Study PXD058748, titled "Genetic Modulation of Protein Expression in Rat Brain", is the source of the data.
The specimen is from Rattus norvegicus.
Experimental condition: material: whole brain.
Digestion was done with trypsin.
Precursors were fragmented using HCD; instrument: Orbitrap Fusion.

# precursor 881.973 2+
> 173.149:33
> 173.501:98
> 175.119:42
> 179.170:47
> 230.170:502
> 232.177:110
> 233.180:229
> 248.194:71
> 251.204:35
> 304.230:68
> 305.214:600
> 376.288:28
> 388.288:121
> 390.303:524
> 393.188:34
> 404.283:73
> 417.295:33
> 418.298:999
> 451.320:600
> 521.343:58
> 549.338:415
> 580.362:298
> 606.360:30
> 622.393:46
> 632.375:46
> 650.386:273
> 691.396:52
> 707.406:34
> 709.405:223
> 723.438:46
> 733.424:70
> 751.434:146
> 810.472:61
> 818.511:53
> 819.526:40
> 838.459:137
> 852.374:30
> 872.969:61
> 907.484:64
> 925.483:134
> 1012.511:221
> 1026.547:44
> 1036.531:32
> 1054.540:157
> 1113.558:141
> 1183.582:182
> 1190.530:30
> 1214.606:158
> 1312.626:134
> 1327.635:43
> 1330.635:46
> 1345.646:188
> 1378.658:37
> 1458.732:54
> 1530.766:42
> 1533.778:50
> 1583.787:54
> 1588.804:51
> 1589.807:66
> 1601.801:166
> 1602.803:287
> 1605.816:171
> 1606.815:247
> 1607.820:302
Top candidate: [TMTpro]-IMTTSSEEEK[TMTpro]
Conf.: 0.99
Also possible: none close
Modifications: a TMTpro tag on the N-terminus and a TMTpro tag on K10
Molecular formula: C62[13C]14H129N13[15N]4O27S
Calculated monoisotopic mass: 1761.9316 Da
Explained intensity: 64%
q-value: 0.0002
Neutral mass: 1761.931 Da
Stretches of unproven order: S6-E7
Fragment assignments: [(451.320, "y1"), (580.362, "y2"), (709.405, "y3"), (1012.511, "y6"), (1113.558, "y7"), (1214.606, "y8"), (1345.646, "y9"), (418.298, "b1"), (549.338, "b2"), (650.386, "b3"), (751.434, "b4"), (838.459, "b5"), (1054.540, "b7"), (1183.582, "b8"), (1312.626, "b9"), (691.396, "y3-H2O"), (1327.635, "y9-H2O"), (632.375, "b3-H2O"), (733.424, "b4-H2O"), (907.484, "b6-H2O"), (1036.531, "b7-H2O"), (390.303, "a1"), (521.343, "a2"), (622.393, "a3"), (723.438, "a4"), (810.472, "a5"), (1026.547, "a7"), (872.969, "precursor-H2O++"), (305.214, "intact tag")]